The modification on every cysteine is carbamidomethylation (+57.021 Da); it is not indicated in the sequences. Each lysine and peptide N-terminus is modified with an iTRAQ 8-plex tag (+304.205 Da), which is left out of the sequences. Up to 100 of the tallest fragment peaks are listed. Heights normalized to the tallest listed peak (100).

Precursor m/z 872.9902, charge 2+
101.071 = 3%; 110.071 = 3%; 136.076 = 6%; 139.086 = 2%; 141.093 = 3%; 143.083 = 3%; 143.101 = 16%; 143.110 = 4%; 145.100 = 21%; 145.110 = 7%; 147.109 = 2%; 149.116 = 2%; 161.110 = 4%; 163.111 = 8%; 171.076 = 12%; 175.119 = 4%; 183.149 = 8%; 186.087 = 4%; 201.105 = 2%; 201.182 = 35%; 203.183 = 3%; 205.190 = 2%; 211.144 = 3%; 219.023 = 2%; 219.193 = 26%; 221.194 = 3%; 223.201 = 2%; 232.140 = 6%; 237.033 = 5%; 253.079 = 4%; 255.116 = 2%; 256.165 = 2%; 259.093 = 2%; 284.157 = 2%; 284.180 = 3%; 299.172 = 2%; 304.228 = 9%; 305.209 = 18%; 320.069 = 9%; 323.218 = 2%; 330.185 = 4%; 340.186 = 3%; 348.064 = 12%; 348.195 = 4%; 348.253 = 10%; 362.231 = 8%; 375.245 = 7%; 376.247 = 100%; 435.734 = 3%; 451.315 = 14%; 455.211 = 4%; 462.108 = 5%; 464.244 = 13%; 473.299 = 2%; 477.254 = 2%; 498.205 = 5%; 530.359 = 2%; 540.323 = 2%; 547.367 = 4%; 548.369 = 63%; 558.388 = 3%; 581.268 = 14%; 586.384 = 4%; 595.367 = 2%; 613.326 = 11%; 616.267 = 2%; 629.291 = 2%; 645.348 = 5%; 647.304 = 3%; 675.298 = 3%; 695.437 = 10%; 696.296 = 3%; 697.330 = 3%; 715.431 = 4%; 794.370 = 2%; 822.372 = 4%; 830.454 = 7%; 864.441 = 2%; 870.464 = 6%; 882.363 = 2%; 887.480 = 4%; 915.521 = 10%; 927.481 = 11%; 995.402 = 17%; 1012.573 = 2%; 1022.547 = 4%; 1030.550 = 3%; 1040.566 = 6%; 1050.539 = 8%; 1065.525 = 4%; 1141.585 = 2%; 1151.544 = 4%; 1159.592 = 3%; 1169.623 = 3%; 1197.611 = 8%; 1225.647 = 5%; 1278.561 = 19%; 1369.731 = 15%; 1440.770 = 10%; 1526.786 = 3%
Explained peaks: 451.315 [y1 +K]; 548.369 [y2 +P]; 695.437 [y3 +F]; 915.521 [y5 +GY]; 1030.550 [y6 +D]; 1159.592 [y7 +E]; 1369.731 [y9 +PI]; 376.247 [b1 +A]; 473.299 [b2 +P]; 586.384 [b3 +I]; 715.431 [b4 +E]; 830.454 [b5 +D]; 887.480 [b6 +G]; 1050.539 [b7 +Y]; 1197.611 [b8 +F]; 530.359 [y2-H2O]; 1141.585 [y7-H2O]; 348.253 [a1]; 558.388 [a3]; 1022.547 [a7]; 340.186 [internal PIE]; 455.211 [internal PIED]; 675.298 [internal PIEDGY]; 136.076 [immonium Y]; 305.209 [intact tag]
Rank 1: APIEDGYFPK - 99%
PTMs: only the fixed ones
Theoretical neutral mass: 1743.9657 Da
Intensity explained: 41%
Bonds covered: 9 of 9
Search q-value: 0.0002
Neutral mass: 1743.966 Da
Stretches of unproven order: none

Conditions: Sample species: Penaeus vannamei. Sample conditions: material: hepatopancreas; treatment: white spot syndrome virus infection; time: 12 h post infection. The protease used was trypsin. The spectra were recorded on Q Exactive HF.